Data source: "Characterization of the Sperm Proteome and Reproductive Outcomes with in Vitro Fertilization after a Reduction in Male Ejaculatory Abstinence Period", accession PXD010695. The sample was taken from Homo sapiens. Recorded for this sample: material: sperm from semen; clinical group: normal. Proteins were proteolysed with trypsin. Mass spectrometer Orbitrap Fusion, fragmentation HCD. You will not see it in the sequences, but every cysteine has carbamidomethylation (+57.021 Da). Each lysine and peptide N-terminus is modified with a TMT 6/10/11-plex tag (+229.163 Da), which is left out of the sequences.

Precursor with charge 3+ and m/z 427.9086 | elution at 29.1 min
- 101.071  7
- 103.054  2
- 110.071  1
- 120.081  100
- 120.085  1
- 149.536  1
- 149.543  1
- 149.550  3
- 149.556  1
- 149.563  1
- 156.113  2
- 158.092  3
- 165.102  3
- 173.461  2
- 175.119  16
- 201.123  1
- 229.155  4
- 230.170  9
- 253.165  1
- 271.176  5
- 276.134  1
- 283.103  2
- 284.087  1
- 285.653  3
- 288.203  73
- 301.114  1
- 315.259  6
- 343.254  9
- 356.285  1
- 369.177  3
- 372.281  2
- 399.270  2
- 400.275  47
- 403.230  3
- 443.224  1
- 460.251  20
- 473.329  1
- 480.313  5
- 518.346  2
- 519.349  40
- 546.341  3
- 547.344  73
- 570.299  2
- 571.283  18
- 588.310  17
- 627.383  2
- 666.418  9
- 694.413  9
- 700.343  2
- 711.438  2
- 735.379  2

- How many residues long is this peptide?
  It has 9 residues.

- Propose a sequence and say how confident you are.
  IGFFQGDIR
Confidence: almost certain
Alternative assignments: none in contention

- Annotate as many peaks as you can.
  175.12 y1; 288.20 y2; 403.23 y3; 460.25 y4; 588.31 y5; 735.38 y6; 343.25 b1; 400.28 b2; 547.34 b3; 694.41 b4; 158.09 y1-NH3; 271.18 y2-NH3; 443.22 y4-NH3; 570.30 y5-H2O; 571.28 y5-NH3; 285.65 y5-H2O^2; 315.26 a1; 372.28 a2; 519.35 a3; 666.42 a4; 276.13 int. FQ; 301.11 int. QGD; 101.07 imm(Q); 120.08 imm(F); 230.17 tag ion

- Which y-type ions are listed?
  y1, y2, y3, y4, y5 and y6.

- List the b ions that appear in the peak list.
  b1, b2, b3 and b4.

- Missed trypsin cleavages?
  None.

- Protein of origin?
  Long-chain-fatty-acid--CoA ligase 1 (ACSL1, P33121), residues 341 to 349.